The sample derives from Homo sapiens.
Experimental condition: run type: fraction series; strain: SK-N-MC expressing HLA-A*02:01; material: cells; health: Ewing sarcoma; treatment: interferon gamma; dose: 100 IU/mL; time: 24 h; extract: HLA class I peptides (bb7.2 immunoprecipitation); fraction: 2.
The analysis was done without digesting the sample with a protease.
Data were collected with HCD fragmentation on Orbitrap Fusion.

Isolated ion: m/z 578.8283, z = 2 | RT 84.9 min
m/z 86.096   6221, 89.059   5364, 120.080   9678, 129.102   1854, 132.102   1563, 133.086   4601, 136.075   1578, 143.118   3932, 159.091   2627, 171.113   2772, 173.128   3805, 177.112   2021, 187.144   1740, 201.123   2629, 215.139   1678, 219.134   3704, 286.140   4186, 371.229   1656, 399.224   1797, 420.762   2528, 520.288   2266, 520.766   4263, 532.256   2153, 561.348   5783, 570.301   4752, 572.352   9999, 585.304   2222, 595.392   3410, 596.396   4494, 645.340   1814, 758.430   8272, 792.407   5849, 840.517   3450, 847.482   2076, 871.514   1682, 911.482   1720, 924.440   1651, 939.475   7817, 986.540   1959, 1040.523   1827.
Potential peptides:
1) GLDLWGIQRV | confident, 99%
Elemental formula: C53H85N15O14 | Calculated monoisotopic mass: 1155.6400 Da | Share of listed intensity explained: 35% | Cleavages seen: 5 of 9 | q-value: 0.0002 | Source protein: Polyamine-transporting ATPase 13A3 (ATP13A3, Q9H7F0) | Order not fixed by the main ion series: G1-L2, G6-R9
Fragment assignments:
mz,ion
86.096,L/I immonium
143.118,a2
159.091,W immonium
171.113,b2
286.140,b3
371.229,a4
399.224,b4
520.288,b9^2+
572.352,y5
585.304,b5
758.430,y6
871.514,y7
986.540,y8
Looks chimeric with: RVM[+15.9949]ELFFTV (2+, m/z 579.31): y2 219.134, b4 532.256, b5 645.340, b6 792.407, b7 939.475, b8 1040.523